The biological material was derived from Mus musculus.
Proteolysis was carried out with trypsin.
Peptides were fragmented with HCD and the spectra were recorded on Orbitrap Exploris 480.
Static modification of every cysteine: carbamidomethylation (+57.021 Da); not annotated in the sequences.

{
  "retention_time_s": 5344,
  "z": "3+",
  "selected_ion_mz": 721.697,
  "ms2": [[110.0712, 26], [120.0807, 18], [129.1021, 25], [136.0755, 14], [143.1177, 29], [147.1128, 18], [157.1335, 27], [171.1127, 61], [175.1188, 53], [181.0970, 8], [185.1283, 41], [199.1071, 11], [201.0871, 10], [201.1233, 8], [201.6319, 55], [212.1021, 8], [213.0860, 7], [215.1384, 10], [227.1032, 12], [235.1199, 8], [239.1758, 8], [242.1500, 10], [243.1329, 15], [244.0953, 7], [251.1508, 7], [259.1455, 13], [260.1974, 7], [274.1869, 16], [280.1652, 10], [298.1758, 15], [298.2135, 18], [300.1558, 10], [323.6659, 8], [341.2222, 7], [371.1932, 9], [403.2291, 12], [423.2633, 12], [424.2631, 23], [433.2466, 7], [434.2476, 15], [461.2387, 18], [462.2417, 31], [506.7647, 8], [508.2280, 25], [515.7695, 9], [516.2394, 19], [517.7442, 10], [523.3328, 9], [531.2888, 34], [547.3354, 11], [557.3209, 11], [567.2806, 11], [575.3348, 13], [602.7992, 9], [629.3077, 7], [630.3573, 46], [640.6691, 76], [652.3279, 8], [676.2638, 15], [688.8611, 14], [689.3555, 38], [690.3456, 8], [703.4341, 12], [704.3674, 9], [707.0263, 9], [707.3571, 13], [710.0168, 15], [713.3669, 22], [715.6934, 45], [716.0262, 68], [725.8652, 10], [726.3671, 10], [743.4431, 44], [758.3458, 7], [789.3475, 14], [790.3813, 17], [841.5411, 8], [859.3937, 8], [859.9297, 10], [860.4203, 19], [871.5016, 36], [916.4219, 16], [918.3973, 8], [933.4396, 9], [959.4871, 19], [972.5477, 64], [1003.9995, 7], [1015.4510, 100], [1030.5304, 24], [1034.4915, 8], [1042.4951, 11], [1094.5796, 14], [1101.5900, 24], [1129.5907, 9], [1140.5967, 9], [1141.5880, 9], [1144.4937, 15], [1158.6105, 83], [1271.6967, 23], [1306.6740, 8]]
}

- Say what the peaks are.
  {"y1": 175.1188, "y3²⁺": 201.6319, "y4²⁺": 259.1455, "y5²⁺": 323.6659, "y8": 933.4396, "y9": 1034.4915, "y9²⁺": 517.7442, "y10²⁺": 567.2806, "y11²⁺": 602.7992, "y12²⁺": 652.3279, "y13²⁺": 725.8652, "y14²⁺": 790.3813, "y17³⁺": 640.6691, "b2": 244.0953, "b6": 713.3669, "b7": 860.4203, "b8": 959.4871, "b9": 1030.5304, "b9²⁺": 515.7695, "b10": 1129.5907, "y5-NH3": 629.3077, "y6-NH3": 758.3458, "y7-NH3": 859.3937, "y8-NH3": 916.4219, "y15-NH3²⁺": 859.9297, "b9-H2O²⁺": 506.7647, "parent-H2O³⁺": 715.6934, "parent-NH3³⁺": 716.0262, "DAL internal": 300.1558, "imm F": 120.0807, "y13²⁺ iso1": 726.3671}

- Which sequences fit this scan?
  * QDALREFVAVTGTEEDRAR, 0.99
Probable second peptide in the scan: VALGETQLVQEVR, charge 2, m/z 721.40; its peaks: b2 171.1127, y2 274.1869, y3 403.2291, y4 531.2888, y5 630.3573, y6 743.4431, y7 871.5016, y8 972.5477, y9 1101.5900, y10 1158.6105, y11 1271.6967